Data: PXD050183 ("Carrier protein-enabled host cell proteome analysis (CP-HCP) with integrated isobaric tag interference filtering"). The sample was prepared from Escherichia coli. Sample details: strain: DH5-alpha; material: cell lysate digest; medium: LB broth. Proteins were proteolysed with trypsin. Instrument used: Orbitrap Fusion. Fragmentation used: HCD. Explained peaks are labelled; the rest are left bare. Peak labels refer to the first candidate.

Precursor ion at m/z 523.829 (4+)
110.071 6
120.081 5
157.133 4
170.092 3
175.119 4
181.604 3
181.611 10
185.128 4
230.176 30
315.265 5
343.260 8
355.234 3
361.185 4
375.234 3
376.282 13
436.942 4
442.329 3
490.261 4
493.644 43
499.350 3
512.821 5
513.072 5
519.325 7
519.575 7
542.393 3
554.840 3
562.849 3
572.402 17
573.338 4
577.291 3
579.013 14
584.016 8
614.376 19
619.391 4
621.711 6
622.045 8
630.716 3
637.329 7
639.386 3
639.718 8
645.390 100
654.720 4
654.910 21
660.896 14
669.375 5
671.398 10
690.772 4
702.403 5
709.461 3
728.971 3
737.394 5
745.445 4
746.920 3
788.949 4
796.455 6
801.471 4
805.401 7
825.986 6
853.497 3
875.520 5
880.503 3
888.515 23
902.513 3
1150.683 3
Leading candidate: unassigned
Precursor neutral mass: 2091.287 Da